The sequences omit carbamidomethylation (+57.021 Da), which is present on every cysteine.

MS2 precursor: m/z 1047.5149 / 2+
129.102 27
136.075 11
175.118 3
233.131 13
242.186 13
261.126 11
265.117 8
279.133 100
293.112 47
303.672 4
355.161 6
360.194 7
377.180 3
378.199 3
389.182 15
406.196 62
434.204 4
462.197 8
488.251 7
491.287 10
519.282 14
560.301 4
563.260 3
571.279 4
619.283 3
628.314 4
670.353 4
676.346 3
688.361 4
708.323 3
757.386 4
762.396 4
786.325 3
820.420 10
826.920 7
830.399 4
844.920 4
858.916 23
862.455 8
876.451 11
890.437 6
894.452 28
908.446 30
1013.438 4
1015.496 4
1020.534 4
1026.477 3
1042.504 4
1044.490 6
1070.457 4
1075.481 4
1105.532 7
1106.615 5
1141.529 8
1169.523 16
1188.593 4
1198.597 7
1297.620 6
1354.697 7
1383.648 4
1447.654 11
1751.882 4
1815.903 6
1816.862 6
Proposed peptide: YELLKPTSEHGVTGM(+15.99)GVPY
ID confidence: 99%
Modified residues: oxidation on M15
Monoisotopic mass: 2093.0139 Da
Mass error: +0.6 ppm
Share of listed intensity explained: 56%
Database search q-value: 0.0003
Precursor neutral mass: 2093.015 Da
Annotated peaks: 279.133 (y2) | 406.196 (b3) | 293.112 (b2) | 908.446 (b17(2+)) | 858.916 (b16(2+)) | 519.282 (b4) | 242.186 (int LK) | 1447.654 (y14) | 136.075 (imm. Y) | 491.287 (a4) | 265.117 (a2) | 360.194 (y3-18) | 1198.597 (b10) | 1354.697 (b12) | 1815.903 (b17) | 1751.882 (b17-64) | 628.314 (b11(2+)) | 830.399 (b15(2+)) | 1383.648 (y14-64) | 844.920 (y16(2+)) | 378.199 (y3)

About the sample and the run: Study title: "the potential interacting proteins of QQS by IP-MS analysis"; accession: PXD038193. Source organism: Arabidopsis thaliana. The sample: material: anthers; time: flower stage 12-15; genotype: wild type; extract: anti-FLAG immunoprecipitation. Protease for the digest: trypsin. These are HCD spectra acquired on LTQ.